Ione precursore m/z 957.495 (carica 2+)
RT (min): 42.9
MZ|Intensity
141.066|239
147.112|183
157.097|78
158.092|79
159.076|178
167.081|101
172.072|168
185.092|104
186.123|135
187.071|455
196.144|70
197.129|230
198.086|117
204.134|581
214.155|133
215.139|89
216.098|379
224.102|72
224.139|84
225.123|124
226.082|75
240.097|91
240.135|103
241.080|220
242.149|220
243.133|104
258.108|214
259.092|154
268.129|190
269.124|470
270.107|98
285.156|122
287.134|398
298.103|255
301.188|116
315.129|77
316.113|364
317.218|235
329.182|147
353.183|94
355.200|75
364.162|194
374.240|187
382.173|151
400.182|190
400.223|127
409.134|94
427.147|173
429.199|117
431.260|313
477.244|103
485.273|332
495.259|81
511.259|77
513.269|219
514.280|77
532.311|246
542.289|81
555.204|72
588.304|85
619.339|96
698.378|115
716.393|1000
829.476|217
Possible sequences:
#1 ASQLQEGEEILPSTGGIGK: almost certain
Elemental formula: C81H136N22O31 | Matched intensity: 74% | Bond coverage: 11 of 18 | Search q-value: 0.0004
Ions assigned: 147.112 y(1) | 204.134 y(2) | 317.218 y(3) | 374.240 y(4) | 431.260 y(5) | 532.311 y(6) | 619.339 y(7) | 716.393 y(8) | 829.476 y(9) | 159.076 b(2) | 287.134 b(3) | 186.123 y(2)-H2O | 698.378 y(8)-H2O | 141.066 b(2)-H2O | 269.124 b(3)-H2O | 270.107 b(3)-NH3 | 157.097 int PS-CO | 167.081 int PS-H2O | 185.092 int PS | 187.071 int EG | 198.086 int SQ-H2O | 214.155 int QL-CO | 215.139 int EI-CO | 216.098 int SQ | 225.123 int EI-H2O | 240.097 int QE-H2O | 241.080 int EE-H2O | 242.149 int QL | 243.133 int EI | 258.108 int QE | 259.092 int EE | 285.156 int GGIG | 298.103 int EGE-H2O | 315.129 int QEG | 316.113 int EGE | 329.182 int SQL | 400.182 int PSTGG | 429.199 int GEEI | 513.269 int PSTGGI

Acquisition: Enzymatic digestion was performed using trypsin. Fragmentation | HCD.